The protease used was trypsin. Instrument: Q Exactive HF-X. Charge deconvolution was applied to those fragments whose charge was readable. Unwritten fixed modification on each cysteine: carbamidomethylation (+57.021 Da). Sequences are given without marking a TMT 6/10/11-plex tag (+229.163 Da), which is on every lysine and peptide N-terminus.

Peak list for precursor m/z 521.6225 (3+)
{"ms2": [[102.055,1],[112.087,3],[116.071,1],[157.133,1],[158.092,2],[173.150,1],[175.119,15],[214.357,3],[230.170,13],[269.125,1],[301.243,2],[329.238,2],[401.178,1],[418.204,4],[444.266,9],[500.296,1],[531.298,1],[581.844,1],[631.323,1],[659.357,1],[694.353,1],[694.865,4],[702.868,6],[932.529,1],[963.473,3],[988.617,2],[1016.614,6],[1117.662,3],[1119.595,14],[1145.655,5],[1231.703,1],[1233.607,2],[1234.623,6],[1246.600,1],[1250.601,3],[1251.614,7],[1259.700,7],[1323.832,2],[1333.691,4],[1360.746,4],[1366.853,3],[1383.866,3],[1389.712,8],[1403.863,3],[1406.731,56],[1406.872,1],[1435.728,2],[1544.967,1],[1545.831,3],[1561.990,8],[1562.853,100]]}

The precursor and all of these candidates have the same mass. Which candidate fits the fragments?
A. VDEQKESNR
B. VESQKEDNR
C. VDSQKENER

C

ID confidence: almost certain
Peaks accounted for: imm. E 102.055 | imm. R-NH3 112.087 | y1-NH3 158.092 | y1 175.119 | cleaved tag 230.170 | a1 301.243 | b1 329.238 | y3-NH3 401.178 | y3 418.204 | b2 444.266 | b5-NH3^2 500.296 | b3 531.298 | b4 659.357 | a5 988.617 | b5 1016.614 | a6 1117.662 | y7 1119.595 | b6 1145.655 | a7 1231.703 | y8 1234.623 | b7 1259.700 | prec 1562.853